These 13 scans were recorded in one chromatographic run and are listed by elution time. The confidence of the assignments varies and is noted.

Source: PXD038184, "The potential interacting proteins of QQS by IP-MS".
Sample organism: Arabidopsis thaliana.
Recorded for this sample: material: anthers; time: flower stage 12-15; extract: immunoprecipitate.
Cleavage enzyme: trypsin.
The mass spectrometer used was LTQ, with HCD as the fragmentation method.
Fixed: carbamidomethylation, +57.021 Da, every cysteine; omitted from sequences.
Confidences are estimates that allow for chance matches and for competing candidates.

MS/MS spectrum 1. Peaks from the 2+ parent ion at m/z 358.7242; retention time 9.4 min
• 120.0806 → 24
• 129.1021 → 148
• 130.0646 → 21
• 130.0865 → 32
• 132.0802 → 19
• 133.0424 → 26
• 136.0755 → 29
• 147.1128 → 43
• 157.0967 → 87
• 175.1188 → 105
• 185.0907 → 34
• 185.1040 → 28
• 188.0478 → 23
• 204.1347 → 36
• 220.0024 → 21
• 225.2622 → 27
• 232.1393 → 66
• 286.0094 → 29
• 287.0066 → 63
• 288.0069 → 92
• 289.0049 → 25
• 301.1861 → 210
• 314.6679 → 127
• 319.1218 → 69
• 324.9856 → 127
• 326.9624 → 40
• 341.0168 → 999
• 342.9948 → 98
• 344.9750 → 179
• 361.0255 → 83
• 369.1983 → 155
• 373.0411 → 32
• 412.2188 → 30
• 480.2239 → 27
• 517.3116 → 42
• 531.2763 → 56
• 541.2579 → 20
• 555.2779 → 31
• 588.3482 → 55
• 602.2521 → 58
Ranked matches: {"KATAGLR": 0.70, "KAASLAR": 0.05, "other": 0.25}
Another sequence also explains some of the peaks.
Fragment annotation, taking the likeliest candidate:
175.1188 → y1
301.1861 → b3
412.2188 → b5-NH3
517.3116 → y5
588.3482 → y6

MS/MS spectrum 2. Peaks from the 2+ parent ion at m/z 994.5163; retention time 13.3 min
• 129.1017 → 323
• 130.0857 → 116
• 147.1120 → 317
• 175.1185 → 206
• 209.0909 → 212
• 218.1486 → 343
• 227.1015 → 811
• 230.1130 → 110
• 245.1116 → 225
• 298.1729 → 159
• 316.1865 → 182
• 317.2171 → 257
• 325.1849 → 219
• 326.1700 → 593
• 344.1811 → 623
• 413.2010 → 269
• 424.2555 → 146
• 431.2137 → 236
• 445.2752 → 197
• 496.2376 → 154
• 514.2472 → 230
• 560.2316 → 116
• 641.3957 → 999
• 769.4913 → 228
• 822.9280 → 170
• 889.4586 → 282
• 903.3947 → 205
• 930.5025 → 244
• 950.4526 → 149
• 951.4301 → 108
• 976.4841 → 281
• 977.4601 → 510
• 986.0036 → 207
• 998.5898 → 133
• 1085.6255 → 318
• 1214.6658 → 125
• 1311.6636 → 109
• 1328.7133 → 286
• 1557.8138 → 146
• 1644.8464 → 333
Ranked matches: {"[+42.0106]-TTVSTQNESTQKPVQVAK": 0.99}
Matched intensity: 77% | Bond coverage: 13 of 17
Fragment annotation:
129.1017 → y1-H2O
130.0857 → y1-NH3
147.1120 → y1
218.1486 → y2
227.1015 → b2-H2O
230.1130 → int TQ
245.1116 → b2
316.1865 → a3
317.2171 → y3
325.1849 → int PVQ
326.1700 → b3-H2O
344.1811 → b3
413.2010 → b4-H2O
424.2555 → int PVQV
431.2137 → b4
445.2752 → y4
514.2472 → b5-H2O
641.3957 → y6
769.4913 → y7
822.9280 → y15 2+
903.3947 → b8
986.0036 → p-NH3 2+
998.5898 → y9
1085.6255 → y10
1214.6658 → y11
1328.7133 → y12
1557.8138 → y14
1644.8464 → y15

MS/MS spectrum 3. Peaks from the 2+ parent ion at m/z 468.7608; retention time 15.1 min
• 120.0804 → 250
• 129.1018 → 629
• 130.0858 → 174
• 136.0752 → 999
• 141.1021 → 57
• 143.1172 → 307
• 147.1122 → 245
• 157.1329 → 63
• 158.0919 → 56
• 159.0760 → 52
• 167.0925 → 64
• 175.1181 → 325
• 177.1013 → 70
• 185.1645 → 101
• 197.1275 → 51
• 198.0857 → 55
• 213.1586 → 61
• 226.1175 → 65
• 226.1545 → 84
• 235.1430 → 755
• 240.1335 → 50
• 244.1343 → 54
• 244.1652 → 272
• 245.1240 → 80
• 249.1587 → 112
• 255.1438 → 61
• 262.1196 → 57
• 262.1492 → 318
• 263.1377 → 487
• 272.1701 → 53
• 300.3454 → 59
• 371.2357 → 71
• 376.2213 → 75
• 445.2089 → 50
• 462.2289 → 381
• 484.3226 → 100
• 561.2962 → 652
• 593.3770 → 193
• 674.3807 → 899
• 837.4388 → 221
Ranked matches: {"VYIVAESR": 0.99}
Matched intensity: 62% | Bond coverage: 6 of 7
Fragment annotation:
136.0752 → imm(Y)
158.0919 → y1-NH3
175.1181 → y1
185.1645 → int IV-CO
213.1586 → int IV
235.1430 → a2
245.1240 → b2-H2O
262.1492 → y2
263.1377 → b2
376.2213 → b3
462.2289 → y4
561.2962 → y5
674.3807 → y6
837.4388 → y7

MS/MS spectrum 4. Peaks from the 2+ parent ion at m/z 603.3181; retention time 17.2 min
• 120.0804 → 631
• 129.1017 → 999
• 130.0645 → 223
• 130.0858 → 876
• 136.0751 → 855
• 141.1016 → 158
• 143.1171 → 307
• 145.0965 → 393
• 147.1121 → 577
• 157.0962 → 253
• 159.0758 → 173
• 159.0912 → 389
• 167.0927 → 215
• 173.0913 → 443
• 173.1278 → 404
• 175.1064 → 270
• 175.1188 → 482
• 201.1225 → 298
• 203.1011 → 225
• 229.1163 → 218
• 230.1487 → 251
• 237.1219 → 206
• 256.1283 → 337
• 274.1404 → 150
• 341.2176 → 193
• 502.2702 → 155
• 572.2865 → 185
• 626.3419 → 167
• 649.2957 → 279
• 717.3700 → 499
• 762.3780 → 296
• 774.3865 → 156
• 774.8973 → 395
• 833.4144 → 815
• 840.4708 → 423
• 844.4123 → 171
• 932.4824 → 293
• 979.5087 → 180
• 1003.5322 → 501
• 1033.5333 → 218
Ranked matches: {"TATVAINCLDK": 0.90}
Matched intensity: 40% | Bond coverage: 6 of 10
Fragment annotation:
129.1017 → y1-H2O
130.0858 → y1-NH3
145.0965 → a2
147.1121 → y1
173.0913 → b2
256.1283 → b3-H2O
274.1404 → b3
649.2957 → y5
762.3780 → y6
833.4144 → y7
932.4824 → y8
1033.5333 → y9

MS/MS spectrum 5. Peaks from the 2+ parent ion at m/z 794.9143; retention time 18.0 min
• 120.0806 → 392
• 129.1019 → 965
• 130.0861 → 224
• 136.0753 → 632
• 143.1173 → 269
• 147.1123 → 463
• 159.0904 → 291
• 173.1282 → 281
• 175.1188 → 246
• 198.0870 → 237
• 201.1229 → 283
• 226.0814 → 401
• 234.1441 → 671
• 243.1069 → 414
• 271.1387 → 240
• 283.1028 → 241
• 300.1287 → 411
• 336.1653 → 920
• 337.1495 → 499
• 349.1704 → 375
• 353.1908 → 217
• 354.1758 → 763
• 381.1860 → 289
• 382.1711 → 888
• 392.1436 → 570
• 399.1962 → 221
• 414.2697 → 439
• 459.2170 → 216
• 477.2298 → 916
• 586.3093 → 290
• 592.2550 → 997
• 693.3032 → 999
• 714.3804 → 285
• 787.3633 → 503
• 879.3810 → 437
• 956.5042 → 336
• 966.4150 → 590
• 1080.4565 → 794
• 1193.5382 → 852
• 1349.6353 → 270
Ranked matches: {"FEDLKELGNEPAVK": 0.90}
Matched intensity: 19% | Bond coverage: 5 of 13 | Taxon: Arabidopsis thaliana
Fragment annotation:
120.0806 → imm(F)
129.1019 → y1-H2O
130.0861 → y1-NH3
147.1123 → y1
392.1436 → b3
414.2697 → y4
714.3804 → y7
956.5042 → y9

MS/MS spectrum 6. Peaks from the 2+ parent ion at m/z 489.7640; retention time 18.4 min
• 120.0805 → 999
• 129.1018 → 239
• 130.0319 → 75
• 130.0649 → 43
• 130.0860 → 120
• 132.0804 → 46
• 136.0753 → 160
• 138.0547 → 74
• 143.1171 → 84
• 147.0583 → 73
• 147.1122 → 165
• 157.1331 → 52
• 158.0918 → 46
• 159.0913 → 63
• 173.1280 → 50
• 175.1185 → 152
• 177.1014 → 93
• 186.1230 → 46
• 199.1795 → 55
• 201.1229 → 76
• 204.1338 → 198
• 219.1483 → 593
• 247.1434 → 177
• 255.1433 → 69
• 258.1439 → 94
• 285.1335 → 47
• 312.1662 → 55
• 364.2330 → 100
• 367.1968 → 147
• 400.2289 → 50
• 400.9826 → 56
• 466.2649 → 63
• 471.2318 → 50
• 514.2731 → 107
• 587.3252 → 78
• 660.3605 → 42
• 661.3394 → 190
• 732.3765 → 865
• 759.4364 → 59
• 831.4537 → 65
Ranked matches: {"FVAFNAGPR": 0.90}
Matched intensity: 57% | Bond coverage: 5 of 8
Fragment annotation:
120.0805 → imm(F)
158.0918 → y1-NH3
175.1185 → y1
219.1483 → a2
247.1434 → b2
255.1433 → y2-NH3
312.1662 → y3-NH3
400.2289 → y4
514.2731 → y5
661.3394 → y6
732.3765 → y7

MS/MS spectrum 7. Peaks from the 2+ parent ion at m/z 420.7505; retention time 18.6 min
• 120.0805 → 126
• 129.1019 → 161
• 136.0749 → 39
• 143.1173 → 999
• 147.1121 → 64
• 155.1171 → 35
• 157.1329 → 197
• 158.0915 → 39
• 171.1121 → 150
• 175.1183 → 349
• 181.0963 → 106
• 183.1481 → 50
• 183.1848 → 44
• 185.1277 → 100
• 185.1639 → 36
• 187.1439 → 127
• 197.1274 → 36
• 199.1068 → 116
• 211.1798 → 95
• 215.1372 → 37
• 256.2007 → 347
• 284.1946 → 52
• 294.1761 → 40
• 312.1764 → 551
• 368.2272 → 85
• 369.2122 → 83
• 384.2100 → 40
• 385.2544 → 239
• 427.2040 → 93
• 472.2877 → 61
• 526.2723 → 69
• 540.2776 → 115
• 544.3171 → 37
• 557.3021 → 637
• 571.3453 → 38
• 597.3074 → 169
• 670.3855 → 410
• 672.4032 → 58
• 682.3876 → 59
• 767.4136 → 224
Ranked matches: {"APSLSPIR": 0.90}
Matched intensity: 14% | Bond coverage: 4 of 7
Fragment annotation:
158.0915 → y1-NH3
175.1183 → y1
368.2272 → y3-NH3
369.2122 → b4
385.2544 → y3
472.2877 → y4
672.4032 → y6
Probable co-eluting peptide: LAPTIGIAVDHR, 3+, precursor 421.58. Ions: b2 185.1277, y2 312.1764, y3 427.2040, y4 526.2723, y5 597.3074, y7 767.4136

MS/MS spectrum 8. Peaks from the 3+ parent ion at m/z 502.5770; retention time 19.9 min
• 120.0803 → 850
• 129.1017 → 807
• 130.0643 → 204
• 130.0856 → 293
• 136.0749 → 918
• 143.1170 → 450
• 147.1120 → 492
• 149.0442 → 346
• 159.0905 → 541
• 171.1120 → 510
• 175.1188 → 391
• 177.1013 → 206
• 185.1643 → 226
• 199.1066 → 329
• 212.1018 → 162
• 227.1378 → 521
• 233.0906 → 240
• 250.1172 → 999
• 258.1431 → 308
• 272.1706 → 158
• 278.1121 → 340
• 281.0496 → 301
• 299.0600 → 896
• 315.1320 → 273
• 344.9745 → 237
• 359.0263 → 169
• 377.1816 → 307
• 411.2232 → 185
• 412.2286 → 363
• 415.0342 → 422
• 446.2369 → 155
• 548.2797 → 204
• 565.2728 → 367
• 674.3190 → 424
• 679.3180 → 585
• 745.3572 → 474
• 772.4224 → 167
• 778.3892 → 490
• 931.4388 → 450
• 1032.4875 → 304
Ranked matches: {"NYVPTWAFDHQK": 0.99}
Matched intensity: 57% | Bond coverage: 8 of 11 | Taxon: Arabidopsis thaliana
Fragment annotation:
120.0803 → imm(F)
129.1017 → y1-H2O
130.0856 → y1-NH3
136.0749 → imm(Y)
147.1120 → y1
159.0905 → imm(W)
171.1120 → int PT-CO
199.1066 → int PT
250.1172 → a2
258.1431 → y2-NH3
278.1121 → b2
377.1816 → b3
412.2286 → y3
565.2728 → y9 2+
674.3190 → y5
745.3572 → y6
931.4388 → y7
1032.4875 → y8

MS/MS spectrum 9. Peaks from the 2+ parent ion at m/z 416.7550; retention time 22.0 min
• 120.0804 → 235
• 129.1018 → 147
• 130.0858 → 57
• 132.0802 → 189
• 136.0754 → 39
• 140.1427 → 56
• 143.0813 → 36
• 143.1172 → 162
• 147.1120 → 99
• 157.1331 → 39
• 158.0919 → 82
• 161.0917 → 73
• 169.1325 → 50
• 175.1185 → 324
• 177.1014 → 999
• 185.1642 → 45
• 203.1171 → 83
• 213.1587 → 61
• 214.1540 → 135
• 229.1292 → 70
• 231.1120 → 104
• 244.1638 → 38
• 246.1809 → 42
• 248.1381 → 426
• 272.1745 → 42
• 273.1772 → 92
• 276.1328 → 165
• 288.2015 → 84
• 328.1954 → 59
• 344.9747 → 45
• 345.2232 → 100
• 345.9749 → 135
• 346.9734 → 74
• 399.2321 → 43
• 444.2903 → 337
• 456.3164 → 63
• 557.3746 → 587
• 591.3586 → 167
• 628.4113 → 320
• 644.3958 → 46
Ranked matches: {"QLFVVAR": 0.99}
Matched intensity: 25% | Bond coverage: 4 of 6
Fragment annotation:
120.0804 → imm(F)
158.0919 → y1-NH3
175.1185 → y1
214.1540 → a2
229.1292 → y2-NH3
328.1954 → y3-NH3
345.2232 → y3
444.2903 → y4
591.3586 → y5

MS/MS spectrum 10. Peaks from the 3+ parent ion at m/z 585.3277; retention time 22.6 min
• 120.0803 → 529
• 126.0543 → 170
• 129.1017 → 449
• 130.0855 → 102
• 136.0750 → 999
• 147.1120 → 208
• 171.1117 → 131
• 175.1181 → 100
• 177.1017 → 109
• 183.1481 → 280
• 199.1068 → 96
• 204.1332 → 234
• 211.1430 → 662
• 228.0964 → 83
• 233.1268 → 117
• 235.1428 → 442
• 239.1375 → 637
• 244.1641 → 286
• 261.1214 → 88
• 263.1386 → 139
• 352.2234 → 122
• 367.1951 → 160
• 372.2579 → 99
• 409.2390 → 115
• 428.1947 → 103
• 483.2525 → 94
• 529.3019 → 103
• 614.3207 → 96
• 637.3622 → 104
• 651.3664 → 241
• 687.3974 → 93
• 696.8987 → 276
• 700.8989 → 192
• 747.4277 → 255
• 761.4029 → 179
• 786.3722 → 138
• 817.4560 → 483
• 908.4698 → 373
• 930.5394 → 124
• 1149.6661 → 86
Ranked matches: {"YPTSGVVLRPGFIYGK": 0.90}
Matched intensity: 38% | Bond coverage: 6 of 15
Fragment annotation:
120.0803 → imm(F)
129.1017 → y1-H2O
130.0855 → y1-NH3
136.0750 → imm(Y)
147.1120 → y1
204.1332 → y2
233.1268 → a2
261.1214 → b2
367.1951 → y3
696.8987 → y13 2+
747.4277 → y14 2+
1149.6661 → y10

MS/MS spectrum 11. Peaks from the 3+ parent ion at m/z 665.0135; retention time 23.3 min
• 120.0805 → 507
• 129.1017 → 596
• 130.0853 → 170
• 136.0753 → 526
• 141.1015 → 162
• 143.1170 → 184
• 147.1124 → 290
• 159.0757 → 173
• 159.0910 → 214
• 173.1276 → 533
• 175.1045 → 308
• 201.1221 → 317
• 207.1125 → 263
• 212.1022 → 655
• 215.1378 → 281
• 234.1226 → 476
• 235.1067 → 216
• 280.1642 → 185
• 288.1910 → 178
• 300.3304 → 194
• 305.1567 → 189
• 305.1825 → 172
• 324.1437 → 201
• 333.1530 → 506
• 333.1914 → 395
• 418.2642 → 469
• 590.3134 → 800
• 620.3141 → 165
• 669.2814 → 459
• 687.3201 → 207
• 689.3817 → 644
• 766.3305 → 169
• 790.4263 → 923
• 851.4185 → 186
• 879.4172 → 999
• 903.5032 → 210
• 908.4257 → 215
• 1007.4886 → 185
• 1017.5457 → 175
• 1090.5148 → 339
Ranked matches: {"SLEDHSPLPNITVGDIGTK": 0.99}
Matched intensity: 61% | Bond coverage: 12 of 18
Fragment annotation:
129.1017 → y1-H2O
130.0853 → y1-NH3
147.1124 → y1
159.0757 → int GT
173.1276 → a2
201.1221 → b2
212.1022 → int PN
215.1378 → int IT
305.1825 → y3
418.2642 → y4
590.3134 → y6
669.2814 → b6
689.3817 → y7
766.3305 → b7
790.4263 → y8
851.4185 → a8
879.4172 → b8
903.5032 → y9
1017.5457 → y10
1090.5148 → b10

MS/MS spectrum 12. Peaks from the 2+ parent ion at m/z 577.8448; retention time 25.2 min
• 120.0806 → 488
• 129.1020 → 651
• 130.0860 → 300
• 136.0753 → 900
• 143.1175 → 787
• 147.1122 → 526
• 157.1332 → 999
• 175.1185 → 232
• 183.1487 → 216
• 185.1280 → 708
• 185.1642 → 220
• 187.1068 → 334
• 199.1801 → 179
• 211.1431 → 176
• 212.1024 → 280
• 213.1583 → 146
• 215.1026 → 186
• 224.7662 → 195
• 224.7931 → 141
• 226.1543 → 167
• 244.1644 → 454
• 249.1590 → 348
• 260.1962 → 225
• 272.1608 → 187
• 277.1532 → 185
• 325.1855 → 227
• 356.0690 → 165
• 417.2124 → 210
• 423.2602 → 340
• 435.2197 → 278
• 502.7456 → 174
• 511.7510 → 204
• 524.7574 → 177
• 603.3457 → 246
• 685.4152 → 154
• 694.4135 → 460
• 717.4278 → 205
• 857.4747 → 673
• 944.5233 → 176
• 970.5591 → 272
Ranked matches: {"ALIYSAIYLK": 0.99}
Matched intensity: 53% | Bond coverage: 6 of 9
Fragment annotation:
129.1020 → y1-H2O
130.0860 → y1-NH3
136.0753 → imm(Y)
147.1122 → y1
157.1332 → a2
185.1280 → b2
249.1590 → int IY-CO
260.1962 → y2
272.1608 → int SAI
277.1532 → int IY
423.2602 → y3
435.2197 → int IYSA
694.4135 → y6
857.4747 → y7
970.5591 → y8

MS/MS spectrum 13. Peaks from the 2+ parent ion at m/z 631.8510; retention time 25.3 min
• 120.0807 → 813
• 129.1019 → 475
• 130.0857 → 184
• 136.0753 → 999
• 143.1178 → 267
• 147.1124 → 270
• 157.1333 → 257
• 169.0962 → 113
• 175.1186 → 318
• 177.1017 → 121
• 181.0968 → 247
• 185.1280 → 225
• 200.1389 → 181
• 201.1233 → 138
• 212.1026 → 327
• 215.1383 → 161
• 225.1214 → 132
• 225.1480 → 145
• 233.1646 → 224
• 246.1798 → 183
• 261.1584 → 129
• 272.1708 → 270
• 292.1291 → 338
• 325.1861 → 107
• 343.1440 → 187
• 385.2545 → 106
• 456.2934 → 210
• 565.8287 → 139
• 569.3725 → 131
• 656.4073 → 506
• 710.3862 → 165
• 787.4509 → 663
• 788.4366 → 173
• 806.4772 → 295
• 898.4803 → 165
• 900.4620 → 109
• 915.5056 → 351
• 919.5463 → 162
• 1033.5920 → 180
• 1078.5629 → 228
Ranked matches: {"ALYQMSLALPR": 0.99}
Matched intensity: 47% | Bond coverage: 9 of 10
Fragment annotation:
136.0753 → imm(Y)
157.1333 → a2
175.1186 → y1
185.1280 → b2
201.1233 → int SL
272.1708 → y2
292.1291 → int YQ
385.2545 → y3
456.2934 → y4
569.3725 → y5
656.4073 → y6
787.4509 → y7
898.4803 → y8-NH3
915.5056 → y8
1078.5629 → y9